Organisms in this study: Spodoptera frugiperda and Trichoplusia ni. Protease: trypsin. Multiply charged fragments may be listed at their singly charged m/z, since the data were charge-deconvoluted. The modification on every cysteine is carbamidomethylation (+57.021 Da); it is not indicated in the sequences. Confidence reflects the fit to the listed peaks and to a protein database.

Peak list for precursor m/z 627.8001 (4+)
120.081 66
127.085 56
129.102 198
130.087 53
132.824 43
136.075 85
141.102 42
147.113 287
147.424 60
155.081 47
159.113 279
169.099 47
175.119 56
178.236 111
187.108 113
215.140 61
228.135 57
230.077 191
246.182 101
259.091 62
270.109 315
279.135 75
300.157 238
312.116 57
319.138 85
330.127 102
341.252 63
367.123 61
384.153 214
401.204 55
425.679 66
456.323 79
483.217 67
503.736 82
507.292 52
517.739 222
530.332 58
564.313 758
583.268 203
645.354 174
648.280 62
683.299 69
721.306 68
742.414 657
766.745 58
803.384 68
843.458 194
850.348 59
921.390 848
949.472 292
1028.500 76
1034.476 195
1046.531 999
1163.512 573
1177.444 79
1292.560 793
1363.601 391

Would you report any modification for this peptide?
Yes, the peptide bears deamidation on Q10.

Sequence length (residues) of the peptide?
23 residues long.

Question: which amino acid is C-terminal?
K (lysine).

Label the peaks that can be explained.
y1 147.113
y2 246.182
y4 507.292
y5 564.313
y9 949.472
y10 1046.531
b2 187.108
b6 721.306
b7 850.348
b7++ 425.679
b8 921.390
b9 1034.476
b9++ 517.739
b10 1163.512
b11 1292.560
b12 1363.601
y1-H2O 129.102
y1-NH3 130.087
b2-H2O 169.099
a2 159.113
internal-PG-CO 127.085
internal-PG 155.081
internal-DN 230.077
internal-Q(+0.98)E 259.091
internal-PGD 270.109
internal-EAV 300.157
internal-Q(+0.98)EA-H2O 312.116
internal-GFN 319.138
internal-Q(+0.98)EA 330.127
internal-PGDN 384.153
internal-PGDNV 483.217
immonium F 120.081

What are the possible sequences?
SVEMHHEALQ(+0.98)EAVPGDNVGFNVK - 98%

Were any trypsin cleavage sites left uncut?
No missed cleavages.